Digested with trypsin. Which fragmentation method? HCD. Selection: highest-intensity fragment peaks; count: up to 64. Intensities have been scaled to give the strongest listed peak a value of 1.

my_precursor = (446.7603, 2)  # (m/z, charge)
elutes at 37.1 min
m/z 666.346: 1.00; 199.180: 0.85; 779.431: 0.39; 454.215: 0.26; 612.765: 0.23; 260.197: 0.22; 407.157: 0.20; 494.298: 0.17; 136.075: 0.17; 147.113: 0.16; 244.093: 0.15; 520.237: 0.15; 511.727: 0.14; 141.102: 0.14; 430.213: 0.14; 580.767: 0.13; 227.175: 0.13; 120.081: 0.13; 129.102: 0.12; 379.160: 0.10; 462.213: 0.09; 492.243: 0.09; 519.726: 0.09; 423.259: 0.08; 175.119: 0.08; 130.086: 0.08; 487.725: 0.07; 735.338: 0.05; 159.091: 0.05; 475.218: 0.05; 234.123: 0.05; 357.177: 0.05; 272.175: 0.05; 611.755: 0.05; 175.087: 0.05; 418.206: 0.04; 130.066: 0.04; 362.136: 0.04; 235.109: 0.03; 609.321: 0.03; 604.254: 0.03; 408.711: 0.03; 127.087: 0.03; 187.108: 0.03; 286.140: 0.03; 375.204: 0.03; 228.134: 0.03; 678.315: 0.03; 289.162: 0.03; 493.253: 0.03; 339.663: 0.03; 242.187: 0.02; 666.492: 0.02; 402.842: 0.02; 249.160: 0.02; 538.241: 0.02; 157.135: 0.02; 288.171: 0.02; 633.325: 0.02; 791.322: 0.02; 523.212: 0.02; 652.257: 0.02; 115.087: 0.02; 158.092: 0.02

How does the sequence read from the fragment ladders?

Precursor m/z = 446.7603, charge = 2+, neutral mass = 891.506 Da.

y series, read from the C-terminus, starting from water plus a proton (19.018):
y1 147.113: +128.095 = K
y2 260.197: +113.084 = L/I
y3 423.259: +163.062 = Y
y4 494.298: +71.039 = A
y5 609.321: +115.023 = D
y6 666.346: +57.025 = G
y7 779.431: +113.085 = L/I
Subtract the last y ion from the whole peptide (MH+): 113.08 = L/I

The b series goes from the N-terminus, and its starting value is a proton (1.007):
b2 227.175: +226.168 = a mass that would fit L/I + L/I
b ion 633.325: +406.150 = an open gap
(MH+ - H2O) less the final b ion: 241.18 = a gap that fits K + L/I (order open)

With a calculated mass of 891.507 Da, IIGDAYLK is the matched peptide. These steps cannot tell L from I.

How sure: 99%
Ion assignments: [(147.11, "y1"), (260.20, "y2"), (423.26, "y3"), (494.30, "y4"), (609.32, "y5"), (666.35, "y6"), (779.43, "y7"), (227.18, "b2"), (633.33, "b6"), (129.10, "y1-H2O"), (130.09, "y1-NH3"), (242.19, "y2-H2O"), (199.18, "a2"), (235.11, "AY internal"), (244.09, "GDA internal"), (286.14, "IGD internal"), (357.18, "IGDA internal"), (407.16, "GDAY internal"), (136.08, "Imm-Y")]